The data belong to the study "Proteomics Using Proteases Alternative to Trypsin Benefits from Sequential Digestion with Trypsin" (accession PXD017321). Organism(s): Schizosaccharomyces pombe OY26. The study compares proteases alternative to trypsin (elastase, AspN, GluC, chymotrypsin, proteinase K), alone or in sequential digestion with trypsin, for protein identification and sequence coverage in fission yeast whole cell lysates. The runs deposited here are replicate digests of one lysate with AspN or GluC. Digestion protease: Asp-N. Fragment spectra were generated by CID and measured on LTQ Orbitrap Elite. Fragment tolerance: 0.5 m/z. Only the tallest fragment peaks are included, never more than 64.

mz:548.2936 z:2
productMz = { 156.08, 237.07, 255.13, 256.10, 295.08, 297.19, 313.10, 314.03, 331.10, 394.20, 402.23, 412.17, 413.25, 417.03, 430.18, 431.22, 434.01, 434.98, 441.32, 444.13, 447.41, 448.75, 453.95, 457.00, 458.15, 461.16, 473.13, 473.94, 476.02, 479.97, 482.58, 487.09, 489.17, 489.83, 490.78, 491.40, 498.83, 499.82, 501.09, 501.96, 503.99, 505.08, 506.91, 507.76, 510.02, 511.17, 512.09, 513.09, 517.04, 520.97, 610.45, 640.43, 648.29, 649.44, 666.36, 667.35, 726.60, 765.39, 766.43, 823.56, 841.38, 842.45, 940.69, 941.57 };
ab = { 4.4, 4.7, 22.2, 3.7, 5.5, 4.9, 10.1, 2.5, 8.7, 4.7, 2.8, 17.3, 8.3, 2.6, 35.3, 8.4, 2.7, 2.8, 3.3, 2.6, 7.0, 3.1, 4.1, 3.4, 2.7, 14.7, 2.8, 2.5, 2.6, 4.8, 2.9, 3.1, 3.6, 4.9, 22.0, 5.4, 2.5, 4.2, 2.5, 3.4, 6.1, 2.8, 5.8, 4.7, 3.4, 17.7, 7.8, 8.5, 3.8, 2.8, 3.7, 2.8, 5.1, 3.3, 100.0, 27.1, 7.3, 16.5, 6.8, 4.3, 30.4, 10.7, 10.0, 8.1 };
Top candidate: DSKVPKADVH
Reliability: firm
Formula: C47H78N14O16 | Theoretical neutral mass: 1094.5720 Da | Mass error: +0.6 ppm | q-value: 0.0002 | From protein: Ribosome-associated molecular chaperone sks2 (sks2, Q10284) | Organism: Schizosaccharomyces pombe | Neutral mass: 1094.573 Da | Order taken from the database: S2-K3, P5-K6, A7-D8
Identified fragments: 666.36 [y6], 430.18 [b4], 841.38 [b8], 667.35 [y6 isotope], 255.13 [y2], 490.78 [y9++], 412.17 [b4-H2O], 765.39 [y7], 842.45 [b8 isotope], 313.10 [b3-H2O], 331.10 [b3], 431.22 [b4 isotope], 766.43 [y7 isotope], 648.29 [y6-H2O], 237.07 [y2-H2O], 156.08 [y1], 441.32 [y4], 402.23 [a4]